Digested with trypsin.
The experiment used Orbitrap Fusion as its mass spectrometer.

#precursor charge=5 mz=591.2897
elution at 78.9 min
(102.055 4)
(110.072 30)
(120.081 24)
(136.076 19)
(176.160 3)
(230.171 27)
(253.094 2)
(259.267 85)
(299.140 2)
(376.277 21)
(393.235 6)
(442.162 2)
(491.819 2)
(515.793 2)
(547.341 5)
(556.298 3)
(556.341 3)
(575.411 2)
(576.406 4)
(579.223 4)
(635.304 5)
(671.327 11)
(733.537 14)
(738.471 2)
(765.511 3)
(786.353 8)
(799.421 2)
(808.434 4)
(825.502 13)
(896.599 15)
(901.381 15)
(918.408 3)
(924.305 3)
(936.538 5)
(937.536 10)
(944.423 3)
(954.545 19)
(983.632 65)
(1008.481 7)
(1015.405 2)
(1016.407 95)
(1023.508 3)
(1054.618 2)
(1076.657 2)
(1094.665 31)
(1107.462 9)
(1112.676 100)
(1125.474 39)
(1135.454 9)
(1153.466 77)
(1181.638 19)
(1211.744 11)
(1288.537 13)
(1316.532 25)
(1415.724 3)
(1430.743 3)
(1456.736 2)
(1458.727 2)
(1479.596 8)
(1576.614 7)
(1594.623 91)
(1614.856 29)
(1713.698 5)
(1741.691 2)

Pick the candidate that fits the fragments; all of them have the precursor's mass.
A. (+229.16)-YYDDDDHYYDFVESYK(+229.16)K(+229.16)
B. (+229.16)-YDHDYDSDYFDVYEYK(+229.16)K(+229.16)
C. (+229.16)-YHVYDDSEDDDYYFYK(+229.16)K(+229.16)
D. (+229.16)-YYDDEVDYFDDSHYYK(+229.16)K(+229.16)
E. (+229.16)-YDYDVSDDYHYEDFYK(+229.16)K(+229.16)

A; (+229.16)-YYDDDDHYYDFVESYK(+229.16)K(+229.16).

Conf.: 99%
Peak labels: immonium E 102.055 | immonium H 110.072 | immonium F 120.081 | immonium Y 136.076 | tag ion 230.171 | int. DH 253.094 | y1 376.277 | b1 393.235 | int. YYD 442.162 | b2 556.298 | int. DHYY 579.223 | b3 671.327 | y2 733.537 | b4 786.353 | y3 896.599 | b5 901.381 | y4 983.632 | b6 1016.407 | y5-18 1094.665 | y5 1112.676 | a7 1125.474 | b7-18 1135.454 | b7 1153.466 | y6 1211.744 | a8 1288.537 | b8 1316.532 | b9 1479.596 | b10-18 1576.614 | b10 1594.623 | a11 1713.698 | b11 1741.691